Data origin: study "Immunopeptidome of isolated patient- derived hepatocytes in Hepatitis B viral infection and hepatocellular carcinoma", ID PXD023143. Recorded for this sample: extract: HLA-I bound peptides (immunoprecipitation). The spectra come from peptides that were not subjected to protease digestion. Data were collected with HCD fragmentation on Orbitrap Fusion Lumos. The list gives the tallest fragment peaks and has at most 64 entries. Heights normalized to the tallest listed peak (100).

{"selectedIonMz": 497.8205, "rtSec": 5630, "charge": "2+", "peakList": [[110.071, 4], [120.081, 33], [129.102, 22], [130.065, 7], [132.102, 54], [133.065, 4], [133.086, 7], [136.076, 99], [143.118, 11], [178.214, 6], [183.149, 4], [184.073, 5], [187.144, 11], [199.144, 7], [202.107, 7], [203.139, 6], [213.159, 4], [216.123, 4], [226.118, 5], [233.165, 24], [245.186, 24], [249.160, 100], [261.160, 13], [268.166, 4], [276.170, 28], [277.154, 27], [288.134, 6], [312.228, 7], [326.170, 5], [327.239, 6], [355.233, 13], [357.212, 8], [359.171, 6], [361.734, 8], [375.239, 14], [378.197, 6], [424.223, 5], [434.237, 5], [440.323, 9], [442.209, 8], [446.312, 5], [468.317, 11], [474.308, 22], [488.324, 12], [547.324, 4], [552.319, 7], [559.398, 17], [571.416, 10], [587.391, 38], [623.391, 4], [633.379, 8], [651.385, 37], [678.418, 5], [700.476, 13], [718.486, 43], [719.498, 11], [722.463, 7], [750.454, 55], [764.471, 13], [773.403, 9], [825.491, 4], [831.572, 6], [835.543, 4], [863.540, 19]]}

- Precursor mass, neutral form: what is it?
  The m/z less the proton mass (1.00728), all multiplied by 2, is 993.626 Da.

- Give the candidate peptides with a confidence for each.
  YLFKVVLI (confidence 0.99)

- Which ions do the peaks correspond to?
  120.081 [F immonium]; 132.102 [y1]; 136.076 [Y immonium]; 199.144 [int(VV)]; 213.159 [int(VL)]; 233.165 [int(LF-CO)]; 245.186 [y2]; 249.160 [a2]; 261.160 [int(LF)]; 276.170 [int(FK)]; 277.154 [b2]; 312.228 [int(VVL)]; 327.239 [int(KVV)]; 375.239 [int(FKV)]; 424.223 [b3]; 440.323 [int(KVVL)]; 474.308 [int(FKVV)]; 488.324 [int(LFKV)]; 552.319 [b4]; 571.416 [y5]; 623.391 [a5]; 633.379 [b5-H2O]; 651.385 [b5]; 718.486 [y6]; 722.463 [a6]; 750.454 [b6]; 831.572 [y7]; 835.543 [a7]; 863.540 [b7]

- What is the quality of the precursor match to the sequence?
  The m/z calculates to 497.8204, so the error is +0.2 ppm.

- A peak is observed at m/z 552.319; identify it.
  Peak m/z 552.319 -> b4: the first 4 residues (YLFK), charge 1+.

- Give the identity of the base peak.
  The ion a2 gives the peak at m/z 249.160; it corresponds to the first 2 residues (YL), charge 1+, minus CO.